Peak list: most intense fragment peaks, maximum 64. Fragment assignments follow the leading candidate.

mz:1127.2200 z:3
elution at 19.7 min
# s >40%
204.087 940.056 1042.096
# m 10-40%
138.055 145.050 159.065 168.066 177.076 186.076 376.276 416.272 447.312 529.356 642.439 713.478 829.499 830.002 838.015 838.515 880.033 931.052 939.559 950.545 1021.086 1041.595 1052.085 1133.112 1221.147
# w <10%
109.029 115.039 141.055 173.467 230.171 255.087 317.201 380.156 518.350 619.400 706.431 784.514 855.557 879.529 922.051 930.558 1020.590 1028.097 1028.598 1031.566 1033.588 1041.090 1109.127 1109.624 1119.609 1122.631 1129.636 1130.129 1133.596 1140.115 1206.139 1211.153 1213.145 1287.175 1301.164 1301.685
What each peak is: y1 +K[TMT6plex] (376.276); y2 +A (447.312); y3 +A (518.350); y4 +T (619.400); y5 +S (706.431); y9 (1033.588); b1 +[TMT6plex]-S (317.201); b2 +V (416.272); b3 +I (529.356); b4 +I (642.439); b5 +A (713.478); b6 +A (784.514); b7 +A (855.557); y10-NH3 (1129.636); ox HexNAc fragment (138.055); ox HexNAc-2H2O (168.066); ox HexNAc-H2O (186.076); ox HexNAc (204.087); Y0++ (838.015); Y1++ (939.559); Y2++ (1041.090); tag ion (230.171)
Suggested sequence: [TMT6plex]-SVIIAAAN[Glycan:HexNAc6Hex3]STAAK[TMT6plex] (prob. 90%)
Modified residues: a TMT 6/10/11-plex tag on the N-terminus, an N-glycan of composition HexNAc6Hex3 on N8 and a TMT 6/10/11-plex tag on K13 | Error: -1.4 ppm | Explained intensity: 35% | Cleavages seen: 12 of 12 | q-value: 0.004 | Measured neutral mass: 3378.638 Da | Residues whose order the peaks leave open: none

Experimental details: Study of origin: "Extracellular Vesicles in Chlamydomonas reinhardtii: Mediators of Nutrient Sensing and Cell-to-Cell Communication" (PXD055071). Taxonomy: Chlamydomonas reinhardtii. Conditions of this sample: material: extracellular vesicles from culture medium. For digestion, trypsin was used. The spectra come from Orbitrap Fusion, and fragmentation was by HCD.